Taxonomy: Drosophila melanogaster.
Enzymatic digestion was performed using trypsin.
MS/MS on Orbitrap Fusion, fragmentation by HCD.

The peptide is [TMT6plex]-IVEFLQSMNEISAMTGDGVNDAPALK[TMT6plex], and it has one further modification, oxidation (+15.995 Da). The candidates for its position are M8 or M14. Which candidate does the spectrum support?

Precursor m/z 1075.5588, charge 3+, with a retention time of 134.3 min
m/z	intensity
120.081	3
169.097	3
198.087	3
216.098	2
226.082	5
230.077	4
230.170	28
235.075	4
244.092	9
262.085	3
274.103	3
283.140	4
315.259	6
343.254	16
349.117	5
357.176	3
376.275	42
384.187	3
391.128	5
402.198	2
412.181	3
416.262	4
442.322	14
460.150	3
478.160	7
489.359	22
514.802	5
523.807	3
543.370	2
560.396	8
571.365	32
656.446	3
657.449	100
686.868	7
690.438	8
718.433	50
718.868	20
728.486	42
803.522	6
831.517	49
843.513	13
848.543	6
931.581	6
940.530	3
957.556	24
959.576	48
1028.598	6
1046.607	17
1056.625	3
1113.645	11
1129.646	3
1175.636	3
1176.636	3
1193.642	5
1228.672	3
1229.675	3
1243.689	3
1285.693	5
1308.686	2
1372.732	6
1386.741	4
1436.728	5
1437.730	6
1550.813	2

The ion evidence from b8 at 1193.642 and b10 at 1436.728 matches a modified M8 and not a modification on M14. Answer: M8 ([TMT6plex]-IVEFLQSM[Oxidation]NEISAMTGDGVNDAPALK[TMT6plex]).

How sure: near certain
Marked peaks:
y1	376.275
y2	489.359
y3	560.396
y4	657.449
y5	728.486
y6	843.513
y7	957.556
y8	1056.625
y9	1113.645
y10	1228.672
y11	1285.693
y12	1386.741
b1	343.254
b2	442.322
b3	571.365
b4	718.433
b5	831.517
b6	959.576
b7	1046.607
b8	1193.642
b10	1436.728
y7-NH3	940.530
b7-H2O	1028.598
b8-CH4SO	1129.646
b8-H2O	1175.636
b9-CH4SO	1243.689
b10-CH4SO	1372.732
a1	315.259
a3	543.370
a4	690.438
a5	803.522
a6	931.581
internal AP	169.097
internal QS-H2O	198.087
internal QS	216.098
internal NE-H2O	226.082
internal ND	230.077
internal SM[Oxidation]	235.075
internal NE	244.092
internal M[Oxidation]N	262.085
internal TGD	274.103
internal SM[Oxidation]N	349.117
internal NEI	357.176
internal M[Oxidation]NE	391.128
internal SM[Oxidation]NE	478.160
imm(F)	120.081
tag ion	230.170
b8-H2O iso1	1176.636
y10 iso1	1229.675
b10 iso1	1437.730